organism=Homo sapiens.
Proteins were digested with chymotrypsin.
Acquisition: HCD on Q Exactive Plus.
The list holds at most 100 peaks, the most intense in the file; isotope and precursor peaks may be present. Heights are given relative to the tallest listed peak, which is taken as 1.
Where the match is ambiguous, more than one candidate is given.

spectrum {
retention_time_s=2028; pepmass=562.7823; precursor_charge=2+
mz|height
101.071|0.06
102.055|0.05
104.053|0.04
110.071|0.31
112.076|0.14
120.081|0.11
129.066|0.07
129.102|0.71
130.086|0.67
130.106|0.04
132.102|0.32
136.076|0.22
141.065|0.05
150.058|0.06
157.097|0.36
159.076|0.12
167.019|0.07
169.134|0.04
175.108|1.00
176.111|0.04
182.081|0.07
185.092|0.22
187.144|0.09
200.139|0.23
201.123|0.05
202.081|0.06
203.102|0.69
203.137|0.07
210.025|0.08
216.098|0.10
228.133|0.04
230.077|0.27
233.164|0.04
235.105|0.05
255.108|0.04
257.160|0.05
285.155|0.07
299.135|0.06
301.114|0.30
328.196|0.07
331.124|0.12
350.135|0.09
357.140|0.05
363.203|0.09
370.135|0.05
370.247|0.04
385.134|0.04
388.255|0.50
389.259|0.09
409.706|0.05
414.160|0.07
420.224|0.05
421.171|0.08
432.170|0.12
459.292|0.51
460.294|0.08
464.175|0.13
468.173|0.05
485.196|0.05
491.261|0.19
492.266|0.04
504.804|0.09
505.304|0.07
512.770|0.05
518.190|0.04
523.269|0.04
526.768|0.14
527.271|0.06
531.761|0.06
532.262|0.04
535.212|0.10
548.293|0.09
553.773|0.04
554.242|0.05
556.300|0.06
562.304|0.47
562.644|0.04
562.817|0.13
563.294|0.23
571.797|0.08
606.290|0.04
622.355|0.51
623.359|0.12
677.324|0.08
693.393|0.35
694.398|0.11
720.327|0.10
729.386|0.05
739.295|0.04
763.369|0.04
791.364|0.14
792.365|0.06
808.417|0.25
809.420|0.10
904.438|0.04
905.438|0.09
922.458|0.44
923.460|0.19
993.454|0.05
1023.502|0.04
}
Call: TTNDAYAKGAL 0.99
Calculated monoisotopic mass: 1123.5510 Da | Error: -0.8 ppm | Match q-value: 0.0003 | Protein: Glycogenin-1 (GYG1, P46976) | Location: 10-20 | Observed mass: 1123.550 Da | Stretches of unproven order: K8-G9
Peak labels:
ion	m/z
y1	132.102
y2	203.137
y4	388.255
y5	459.292
y6	622.355
y7	693.393
y8	808.417
y9	922.458
y10	1023.502
b2	203.102
b4	432.170
b10	993.454
y4-H2O	370.247
y9-H2O	904.438
y9-NH3	905.438
b2-H2O	185.092
b3-H2O	299.135
b4-H2O	414.160
b5-H2O	485.196
a2	175.108
precursor-H2O++	553.773
int. GA-CO	101.071
int. GA	129.066
int. AK	200.139
int. ND-CO	202.081
int. TN	216.098
int. ND	230.077
int. AKG	257.160
int. NDA	301.114
int. AKGA	328.196
int. TND	331.124
int. DAY	350.135
int. YAK	363.203
int. YAKG	420.224
int. DAYA	421.171
int. NDAY	464.175
imm Y	136.076
a2 isotope	176.111
y4 isotope	389.259
y5 isotope	460.294
y6 isotope	623.359
y7 isotope	694.398
y8 isotope	809.420
y9 isotope	923.460